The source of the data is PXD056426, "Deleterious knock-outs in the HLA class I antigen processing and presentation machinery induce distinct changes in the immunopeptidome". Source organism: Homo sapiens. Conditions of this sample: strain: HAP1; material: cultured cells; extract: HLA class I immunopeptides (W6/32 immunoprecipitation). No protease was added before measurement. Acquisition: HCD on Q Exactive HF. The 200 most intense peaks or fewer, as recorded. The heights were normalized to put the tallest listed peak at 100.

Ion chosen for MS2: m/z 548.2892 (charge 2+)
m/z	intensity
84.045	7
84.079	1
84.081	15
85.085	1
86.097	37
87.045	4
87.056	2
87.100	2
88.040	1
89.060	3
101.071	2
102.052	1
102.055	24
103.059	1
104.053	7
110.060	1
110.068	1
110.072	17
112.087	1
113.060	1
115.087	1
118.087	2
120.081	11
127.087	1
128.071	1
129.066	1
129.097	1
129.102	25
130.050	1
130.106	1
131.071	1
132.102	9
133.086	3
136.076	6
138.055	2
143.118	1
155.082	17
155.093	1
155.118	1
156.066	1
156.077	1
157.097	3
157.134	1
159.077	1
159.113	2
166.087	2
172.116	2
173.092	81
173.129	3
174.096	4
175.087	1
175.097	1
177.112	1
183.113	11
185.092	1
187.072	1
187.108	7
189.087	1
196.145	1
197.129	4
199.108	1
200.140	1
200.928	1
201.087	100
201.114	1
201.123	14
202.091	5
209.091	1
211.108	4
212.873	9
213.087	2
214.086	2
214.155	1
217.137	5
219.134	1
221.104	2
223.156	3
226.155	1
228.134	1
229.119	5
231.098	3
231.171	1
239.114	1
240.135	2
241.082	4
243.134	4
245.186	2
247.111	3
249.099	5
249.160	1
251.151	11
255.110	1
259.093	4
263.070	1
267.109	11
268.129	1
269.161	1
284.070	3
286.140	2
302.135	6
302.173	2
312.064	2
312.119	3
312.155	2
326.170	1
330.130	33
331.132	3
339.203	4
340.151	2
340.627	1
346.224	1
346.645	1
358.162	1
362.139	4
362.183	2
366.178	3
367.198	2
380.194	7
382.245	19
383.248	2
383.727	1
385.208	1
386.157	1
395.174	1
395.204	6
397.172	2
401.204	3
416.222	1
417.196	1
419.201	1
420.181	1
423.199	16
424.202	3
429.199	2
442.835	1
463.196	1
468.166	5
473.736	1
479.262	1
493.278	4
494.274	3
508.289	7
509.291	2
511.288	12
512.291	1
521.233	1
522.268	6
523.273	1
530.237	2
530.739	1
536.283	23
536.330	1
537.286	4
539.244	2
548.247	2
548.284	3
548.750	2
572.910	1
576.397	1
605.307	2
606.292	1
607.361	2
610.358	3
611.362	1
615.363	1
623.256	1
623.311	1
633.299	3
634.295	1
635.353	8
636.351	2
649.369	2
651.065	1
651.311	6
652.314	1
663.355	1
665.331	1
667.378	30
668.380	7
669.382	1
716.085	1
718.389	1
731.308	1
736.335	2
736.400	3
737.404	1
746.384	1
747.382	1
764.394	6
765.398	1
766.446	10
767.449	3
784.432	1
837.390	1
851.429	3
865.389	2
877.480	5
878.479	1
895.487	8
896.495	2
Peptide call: AEEVGVEHLL
Conf.: 99%
Modifications: none
Chemical formula: C48H78N12O17
Precursor mass error: +2.8 ppm
Explained intensity: 63%
Backbone bonds with an ion: 8 of 9
Protein match: 26S proteasome non-ATPase regulatory subunit 7 (PSMD7, P51665)
Location: 167-176
Protein's organism: Homo sapiens
Order taken from the database: A1-E2
Fragment ions: b2 at 201.09, a2 at 173.09, immonium L/I at 86.10, b3 at 330.13, y6 at 667.38, int VG-CO at 129.10, immonium E at 102.06, y3 at 382.25, immonium H at 110.07, int GVEH at 423.20, int EV-CO at 201.12, y4 at 511.29, int EH at 267.11, int HL at 251.15, y7 at 766.45, y1 at 132.10, y8 at 895.49, y6 13C at 668.38, immonium E-H2O at 84.05, int EHL at 380.19, a3 at 302.14, int EH-H2O at 249.10, b2 13C at 202.09, int EV at 229.12, y8-H2O at 877.48, y4-H2O at 493.28, int EE at 259.09, int EV-H2O at 211.11, int EE-H2O at 241.08, a2 13C at 174.10, b3 13C at 331.13, a4 at 401.20, int HL-CO at 223.16, y5 at 610.36, y7 13C at 767.45, b3-H2O at 312.12, int VEH at 366.18, int GVEH 13C at 424.20, parent++ at 548.28, int VG at 157.10, int EE-CO at 231.10, y3 13C at 383.25, b4 at 429.20, y2 at 245.19, y6-H2O at 649.37, int EEV-H2O at 340.15, y8 13C at 896.50, int EVG at 286.14, int EHL-H2O at 362.18, immonium L/I 13C at 87.10, int EEV at 358.16, int VEHL at 479.26, y4 13C at 512.29, y8-H2O 13C at 878.48, y7++ at 383.73, int VG-CO 13C at 130.11, int EVGV at 385.21, b9-H2O++ at 473.74, y5 13C at 611.36, y6 13C2 at 669.38, int EVG-H2O at 268.13, int EH-CO at 239.11, b8-H2O++ at 417.20, immonium E 13C at 103.06